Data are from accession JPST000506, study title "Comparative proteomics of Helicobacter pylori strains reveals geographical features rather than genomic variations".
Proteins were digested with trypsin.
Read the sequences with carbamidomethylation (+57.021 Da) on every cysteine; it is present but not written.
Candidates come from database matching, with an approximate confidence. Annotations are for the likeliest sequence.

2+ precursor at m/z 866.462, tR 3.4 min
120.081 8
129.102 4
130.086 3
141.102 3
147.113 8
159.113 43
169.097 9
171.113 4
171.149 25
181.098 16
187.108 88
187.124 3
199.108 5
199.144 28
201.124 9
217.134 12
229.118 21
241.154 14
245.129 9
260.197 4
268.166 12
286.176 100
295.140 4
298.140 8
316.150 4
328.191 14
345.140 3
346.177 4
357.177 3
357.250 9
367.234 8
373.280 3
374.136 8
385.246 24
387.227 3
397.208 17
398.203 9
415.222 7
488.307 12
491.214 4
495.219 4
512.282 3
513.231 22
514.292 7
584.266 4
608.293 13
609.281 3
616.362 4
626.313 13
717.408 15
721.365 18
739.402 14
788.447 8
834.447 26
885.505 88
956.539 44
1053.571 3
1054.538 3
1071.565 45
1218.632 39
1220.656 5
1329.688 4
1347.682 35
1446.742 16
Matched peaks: y1 = 147.113, y2 = 260.197, y3 = 373.280, y4 = 488.307, y5 = 616.362, y6 = 717.408, y7 = 788.447, y8 = 885.505, y9 = 956.539, y10 = 1071.565, y11 = 1218.632, y12 = 1347.682, y13 = 1446.742, b2 = 187.108, b3 = 286.176, b4 = 385.246, b5 = 514.292, y1-H2O = 129.102, y1-NH3 = 130.086, y10-NH3 = 1054.538, b2-H2O = 169.097, b3-H2O = 268.166, b4-H2O = 367.234, a2 = 159.113, a4 = 357.250, int(VV-CO) = 171.149, int(VV) = 199.144, int(VE-CO) = 201.124, int(VE) = 229.118, int(TQD) = 345.140, int(QDL) = 357.177, int(PATQ) = 398.203, int(VEFD) = 491.214, int(PATQD) = 513.231, int(PATQDL) = 626.313, immonium F = 120.081
Hits:
1. SVVVEFDAPATQDLIK - confident
PTMs: none
Elemental formula: C78H126N18O26
Bond coverage: 14 of 15
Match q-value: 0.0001
From protein: COP-associated protein (copP, Q48271)
Position in protein: 40-55
Protein's organism: Helicobacter pylori